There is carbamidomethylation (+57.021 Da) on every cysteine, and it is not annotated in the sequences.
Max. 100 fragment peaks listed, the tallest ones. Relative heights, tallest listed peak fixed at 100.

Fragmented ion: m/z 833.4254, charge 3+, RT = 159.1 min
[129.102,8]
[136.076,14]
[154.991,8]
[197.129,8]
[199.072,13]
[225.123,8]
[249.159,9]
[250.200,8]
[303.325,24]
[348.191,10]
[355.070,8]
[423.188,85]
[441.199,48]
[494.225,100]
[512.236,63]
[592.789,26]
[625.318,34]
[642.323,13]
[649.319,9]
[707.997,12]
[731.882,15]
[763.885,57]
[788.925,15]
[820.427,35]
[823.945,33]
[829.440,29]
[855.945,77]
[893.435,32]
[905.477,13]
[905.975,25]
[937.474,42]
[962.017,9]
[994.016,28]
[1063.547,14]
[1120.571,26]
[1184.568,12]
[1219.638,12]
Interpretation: [Gln->pyro-Glu]-QIDTALYAIGSVVGPHPFPM[Oxidation]MVR (low); [Gln->pyro-Glu]-QIDTALYAIGSVVGPHPFPMM[Oxidation]VR (low)
Protein: Tryptophan synthase beta chain (trpB, B9L5T4)
Position in protein: 188-210
Peaks accounted for for the leading candidate: 136.076 = Imm-Y, 197.129 = a2, 225.123 = b2, 348.191 = internal ALY, 423.188 = b4-H2O, 441.199 = b4, 494.225 = b5-H2O, 512.236 = b5, 592.789 = y10++, 625.318 = b6, 642.323 = y11++, 649.319 = y5, 731.882 = y14-CH4SO++, 763.885 = y14++, 820.427 = y15++, 823.945 = y16-CH4SO++, 829.440 = y7-CH4SO, 855.945 = y16++, 893.435 = y7, 905.477 = y17-CH4SO++, 905.975 = y17-CH4SO++ 13C, 937.474 = y17++, 962.017 = y18-CH4SO++, 994.016 = y18++, 1063.547 = y9-CH4SO, 1120.571 = y10-CH4SO, 1184.568 = y10, 1219.638 = y11-CH4SO

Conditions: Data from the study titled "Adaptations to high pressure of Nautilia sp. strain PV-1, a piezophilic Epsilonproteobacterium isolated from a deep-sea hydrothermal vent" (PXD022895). Sample organism: Nautilia sp. PV-1. Sample details: strain: PV-1; material: cells; genome: NZ_CP026530. The protein sample was treated with trypsin for digestion. The data come from Q Exactive HF.